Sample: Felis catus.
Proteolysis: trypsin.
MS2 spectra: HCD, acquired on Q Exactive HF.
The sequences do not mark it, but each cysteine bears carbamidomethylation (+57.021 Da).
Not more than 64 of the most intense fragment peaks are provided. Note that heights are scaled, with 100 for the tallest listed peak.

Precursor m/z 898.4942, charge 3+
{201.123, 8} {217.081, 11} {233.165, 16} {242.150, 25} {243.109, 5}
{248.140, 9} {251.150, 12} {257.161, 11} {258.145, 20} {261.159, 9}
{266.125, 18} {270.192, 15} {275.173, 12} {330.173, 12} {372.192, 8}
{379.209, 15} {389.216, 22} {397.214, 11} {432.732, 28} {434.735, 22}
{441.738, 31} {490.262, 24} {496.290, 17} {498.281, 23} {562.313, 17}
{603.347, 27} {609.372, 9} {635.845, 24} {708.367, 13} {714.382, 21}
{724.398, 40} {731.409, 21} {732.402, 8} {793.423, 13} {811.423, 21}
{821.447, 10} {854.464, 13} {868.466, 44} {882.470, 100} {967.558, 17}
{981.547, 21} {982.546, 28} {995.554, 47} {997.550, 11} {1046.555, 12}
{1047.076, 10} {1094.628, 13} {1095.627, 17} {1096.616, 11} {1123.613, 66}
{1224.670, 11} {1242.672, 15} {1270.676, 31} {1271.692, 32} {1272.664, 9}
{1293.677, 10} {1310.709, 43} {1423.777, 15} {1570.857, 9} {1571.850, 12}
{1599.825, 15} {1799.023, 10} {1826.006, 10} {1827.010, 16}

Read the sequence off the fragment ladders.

Precursor (3+) at m/z 898.4942: neutral mass 2692.461 Da.

y ions in order from the C-terminus, measured from water plus a proton (19.018):
y2 275.173: +256.155 = possibly K + Q
y3 389.216: +114.043 = N
y4 490.262: +101.046 = T
y5 603.347: +113.085 = L/I
y6 731.409: +128.062 = Q
y7 868.466: +137.057 = H
y8 981.547: +113.081 = L/I
y9 1094.628: +113.081 = L/I
y11 1310.709: +216.081 = possibly D + T, or E + S
y12 1423.777: +113.068 = L/I
y13 1570.857: +147.080 = F
From the final y ion to the whole peptide (MH+): 1122.61 = an unresolved gap

b ladder (N-terminus first), start = proton (1.007):
b2 270.192: +269.185 = possibly L/I + R
b4 496.290: +226.098 = possibly E + P
b5 609.372: +113.082 = L/I
b6 724.398: +115.026 = D
b7 811.423: +87.025 = S
b8 882.470: +71.047 = A
b9 995.554: +113.084 = L/I
b10 1123.613: +128.059 = Q
b11 1270.676: +147.063 = F
b? 1599.825: +329.149 = an unresolved gap
b? 1826.006: +226.181 = perhaps L/I + L/I

Partial sequence: [gap 269.185][gap 226.098]LDSALQFL[gap 216.081]LLHQLTN[gap 256.155]. Leu and Ile weigh the same, so both are written L.

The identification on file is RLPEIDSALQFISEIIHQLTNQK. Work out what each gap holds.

The gap of 269.185 is RL, calculated 269.185.
The gap of 226.098 is PE, calculated 226.095.
The gap of 216.081 is SE, calculated 216.075.
The gap of 256.155 is QK, calculated 256.154.
Peptide mass: 2692.455 Da (calculated).

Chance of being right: 0.99
What each peak is: internal IS at 201.123 | internal SE at 217.081 | internal FI-CO at 233.165 | internal LQ at 242.150 | internal NQ at 243.109 | internal IH at 251.150 | y2-H2O at 257.161 | y2-NH3 at 258.145 | internal FI at 261.159 | internal HQ at 266.125 | b2 at 270.192 | y2 at 275.173 | y3-NH3 at 372.192 | internal IHQ at 379.209 | y3 at 389.216 | b7-H2O++ at 397.214 | b8-H2O++ at 432.732 | y7++ at 434.735 | b8++ at 441.738 | y4 at 490.262 | b4 at 496.290 | b9++ at 498.281 | b10++ at 562.313 | y5 at 603.347 | b5 at 609.372 | b11++ at 635.845 | y6-NH3 at 714.382 | b6 at 724.398 | y6 at 731.409 | b7-H2O at 793.423 | b7 at 811.423 | y7 at 868.466 | b8 at 882.470 | a9 at 967.558 | y8 at 981.547 | b9 at 995.554 | y9 at 1094.628 | y9 iso1 at 1095.627 | b10 at 1123.613 | b11 at 1270.676 | y11-NH3 at 1293.677 | y11 at 1310.709 | y12 at 1423.777 | y13 at 1570.857 | a14 at 1571.850 | b14 at 1599.825 | b16 at 1826.006 | b16 iso1 at 1827.010